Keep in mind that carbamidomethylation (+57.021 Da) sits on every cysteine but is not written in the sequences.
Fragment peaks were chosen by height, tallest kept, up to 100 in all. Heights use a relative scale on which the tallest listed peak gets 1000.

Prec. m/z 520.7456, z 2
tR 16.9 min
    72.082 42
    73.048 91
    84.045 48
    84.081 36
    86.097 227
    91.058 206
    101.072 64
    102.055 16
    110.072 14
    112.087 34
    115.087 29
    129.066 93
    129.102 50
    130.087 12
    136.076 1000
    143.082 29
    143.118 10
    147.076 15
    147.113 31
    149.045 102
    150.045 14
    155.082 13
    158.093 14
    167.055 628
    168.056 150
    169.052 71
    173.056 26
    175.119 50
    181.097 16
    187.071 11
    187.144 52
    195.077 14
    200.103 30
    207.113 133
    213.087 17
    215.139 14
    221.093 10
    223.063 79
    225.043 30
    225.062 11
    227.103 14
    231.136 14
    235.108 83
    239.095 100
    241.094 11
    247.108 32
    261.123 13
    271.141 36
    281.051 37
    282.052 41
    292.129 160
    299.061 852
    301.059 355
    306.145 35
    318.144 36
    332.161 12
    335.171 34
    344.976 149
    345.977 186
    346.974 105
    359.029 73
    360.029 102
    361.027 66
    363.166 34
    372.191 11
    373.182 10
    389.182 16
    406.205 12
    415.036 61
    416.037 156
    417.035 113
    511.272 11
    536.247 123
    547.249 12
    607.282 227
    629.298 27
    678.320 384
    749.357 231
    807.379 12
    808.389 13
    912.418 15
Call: GAYAAAYN[Ammonia-loss]TR (medium)
Measured neutral mass: 1039.477 Da
Identified fragments: 175.119 (y1) | 373.182 (y3) | 536.247 (y4) | 607.282 (y5) | 678.320 (y6) | 749.357 (y7) | 912.418 (y8) | 129.066 (b2) | 292.129 (b3) | 363.166 (b4) | 158.093 (y1-NH3) | 101.072 (a2) | 335.171 (a4) | 306.145 (internal-AYA) | 112.087 (imm. R-NH3) | 136.076 (imm. Y)

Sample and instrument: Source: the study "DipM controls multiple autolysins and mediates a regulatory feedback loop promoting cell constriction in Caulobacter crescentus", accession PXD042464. The biological source of the sample is Caulobacter vibrioides. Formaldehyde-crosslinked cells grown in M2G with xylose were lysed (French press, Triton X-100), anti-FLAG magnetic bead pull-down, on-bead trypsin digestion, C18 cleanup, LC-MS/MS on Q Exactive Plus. The proteins were cleaved with trypsin. Instrument: Q Exactive Plus (fragmentation by HCD).